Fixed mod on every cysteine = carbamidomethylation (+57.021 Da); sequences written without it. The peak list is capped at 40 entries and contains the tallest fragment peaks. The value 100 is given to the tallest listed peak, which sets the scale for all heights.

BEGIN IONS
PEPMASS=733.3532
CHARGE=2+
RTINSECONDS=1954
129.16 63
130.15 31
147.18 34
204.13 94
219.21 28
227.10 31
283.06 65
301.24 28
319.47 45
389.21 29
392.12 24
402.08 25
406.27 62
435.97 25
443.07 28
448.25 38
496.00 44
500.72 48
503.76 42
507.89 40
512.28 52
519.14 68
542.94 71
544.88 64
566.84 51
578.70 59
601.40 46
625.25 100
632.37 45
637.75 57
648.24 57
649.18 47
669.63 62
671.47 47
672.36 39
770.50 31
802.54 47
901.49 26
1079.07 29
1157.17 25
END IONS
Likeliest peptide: M[+15.9949]YHSEAVLLSDGK, very strong
PTMs: oxidation on M1 | Molecular formula: C63H100N16O22S | Precursor error: -0.0 ppm | Explained intensity: 29% | Bond coverage: 6 of 12 | Taxon: Fusarium oxysporum
Fragment annotation: [(147.18, "y1+"), (204.13, "y2+"), (406.27, "y4+"), (632.37, "y6+"), (802.54, "y8+"), (402.08, "y8++"), (448.25, "b3+"), (129.16, "y1-H2O+"), (301.24, "y3-H2O+"), (389.21, "y4-NH3+"), (283.06, "a2+")]

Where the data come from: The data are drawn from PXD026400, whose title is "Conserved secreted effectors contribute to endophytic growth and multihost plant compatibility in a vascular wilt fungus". Derived from Fusarium oxysporum f. sp. lycopersici 4287. The study looks for fungal effectors (Early Root Compatibility effectors) that Fusarium oxysporum secretes during early growth on host and non-host plant roots. Secreted proteins were profiled by LC-MS/MS from apoplastic fluid of infected tomato roots or from fungal culture filtrate. Only one run, likely a culture filtrate sample, is included here. Sample conditions: strain: 4287; extract: secreted proteins, 3 kDa cutoff concentrate, in-gel trypsin digest. The digesting enzyme was trypsin. Measured on LTQ Orbitrap Elite. Low-resolution MS/MS; allow 0.5 m/z on fragment masses.